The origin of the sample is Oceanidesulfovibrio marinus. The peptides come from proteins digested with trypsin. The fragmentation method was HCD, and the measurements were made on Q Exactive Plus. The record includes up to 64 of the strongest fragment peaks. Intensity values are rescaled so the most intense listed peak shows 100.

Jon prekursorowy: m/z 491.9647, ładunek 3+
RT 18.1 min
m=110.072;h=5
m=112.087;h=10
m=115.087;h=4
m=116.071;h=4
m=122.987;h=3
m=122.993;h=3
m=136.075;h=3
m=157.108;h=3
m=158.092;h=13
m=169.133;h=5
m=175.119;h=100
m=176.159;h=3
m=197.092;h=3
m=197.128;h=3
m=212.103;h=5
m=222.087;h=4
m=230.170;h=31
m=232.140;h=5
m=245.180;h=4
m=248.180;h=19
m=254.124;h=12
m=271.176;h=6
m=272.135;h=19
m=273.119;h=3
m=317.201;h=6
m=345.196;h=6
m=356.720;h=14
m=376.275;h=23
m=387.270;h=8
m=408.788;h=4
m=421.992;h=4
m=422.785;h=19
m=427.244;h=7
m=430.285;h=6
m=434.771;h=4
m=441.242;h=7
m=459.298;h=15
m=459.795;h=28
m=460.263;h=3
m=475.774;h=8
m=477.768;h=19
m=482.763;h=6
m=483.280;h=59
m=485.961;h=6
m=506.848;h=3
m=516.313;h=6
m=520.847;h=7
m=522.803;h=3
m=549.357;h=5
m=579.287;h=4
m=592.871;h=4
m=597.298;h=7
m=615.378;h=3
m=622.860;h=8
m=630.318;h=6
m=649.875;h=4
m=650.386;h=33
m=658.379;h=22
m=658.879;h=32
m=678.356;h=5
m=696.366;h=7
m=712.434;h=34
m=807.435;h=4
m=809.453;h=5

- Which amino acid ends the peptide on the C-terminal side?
  R, arginine.

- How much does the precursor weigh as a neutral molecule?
  From (m/z − 1.00728) × 3 we get 1472.872 Da.

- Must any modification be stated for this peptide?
  Yes. To report: a TMT 6/10/11-plex tag on the N-terminus and a TMT 6/10/11-plex tag on K4.

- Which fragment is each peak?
  112.087 [R-NH3 immonium], 157.108 [y1-H2O], 158.092 [y1-NH3], 175.119 [y1], 230.170 [intact tag], 272.135 [y2-H2O], 273.119 [y2-NH3], 317.201 [b1], 422.785 [b4 2+], 430.285 [b2], 485.961 [precursor-H2O 3+], 520.847 [b6 2+], 522.803 [y8 2+], 549.357 [b7 2+], 592.871 [b8 2+], 630.318 [y6], 650.386 [b9 2+]

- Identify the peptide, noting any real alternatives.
  (tmt)-SLGK(tmt)PVGSDR (99%)

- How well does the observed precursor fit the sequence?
  Theoretical m/z 491.9645; mass error +0.4 ppm.